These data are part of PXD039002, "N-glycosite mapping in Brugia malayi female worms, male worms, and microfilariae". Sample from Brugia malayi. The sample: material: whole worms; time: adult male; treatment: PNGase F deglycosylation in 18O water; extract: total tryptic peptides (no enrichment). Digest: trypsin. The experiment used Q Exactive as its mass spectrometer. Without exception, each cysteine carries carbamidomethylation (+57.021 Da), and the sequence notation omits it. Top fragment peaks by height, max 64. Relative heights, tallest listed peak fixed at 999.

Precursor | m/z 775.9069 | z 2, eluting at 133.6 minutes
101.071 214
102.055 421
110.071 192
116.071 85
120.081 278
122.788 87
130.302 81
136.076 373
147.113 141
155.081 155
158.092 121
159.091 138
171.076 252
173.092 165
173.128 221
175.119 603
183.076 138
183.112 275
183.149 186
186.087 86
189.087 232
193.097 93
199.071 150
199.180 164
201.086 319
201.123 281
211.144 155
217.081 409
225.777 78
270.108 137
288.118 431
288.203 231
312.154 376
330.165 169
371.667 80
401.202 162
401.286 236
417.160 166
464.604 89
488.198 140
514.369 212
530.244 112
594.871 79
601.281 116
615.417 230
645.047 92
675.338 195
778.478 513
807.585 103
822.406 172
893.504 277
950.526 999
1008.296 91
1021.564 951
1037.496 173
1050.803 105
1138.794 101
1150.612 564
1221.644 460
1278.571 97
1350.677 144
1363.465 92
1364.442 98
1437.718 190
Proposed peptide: ISEAEAGDYTIIIR
Posterior probability: 99%
Mods: none
Elemental formula: C68H111N17O24
Calculated monoisotopic mass: 1549.7988 Da
Error: +0.3 ppm
Intensity explained: 72%
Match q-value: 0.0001
Protein: Prion-like-, putative (Bma-ketn-1, A0A4E9FQM8)
Position in protein: 4867-4880
Protein's organism: Brugia malayi
Measured neutral mass: 1549.799 Da
Stretches of unproven order: none
What each peak is: 102.06 imm. E; 136.08 imm. Y; 158.09 y1-17; 173.09 int. EA-28; 173.13 a2; 175.12 y1; 183.08 int. EA-18; 183.11 b2-18; 189.09 int. SE-28; 199.07 int. SE-18; 201.09 int. EA; 201.12 b2; 217.08 int. SE; 270.11 int. SEA-18; 288.12 int. SEA; 288.20 y2; 312.15 b3-18; 330.17 b3; 401.20 b4; 401.29 y3; 417.16 int. SEAE; 514.37 y4; 530.24 b5; 601.28 b6; 615.42 y5; 778.48 y6; 893.50 y7; 950.53 y8; 1021.56 y9; 1150.61 y10; 1221.64 y11; 1350.68 y12; 1437.72 y13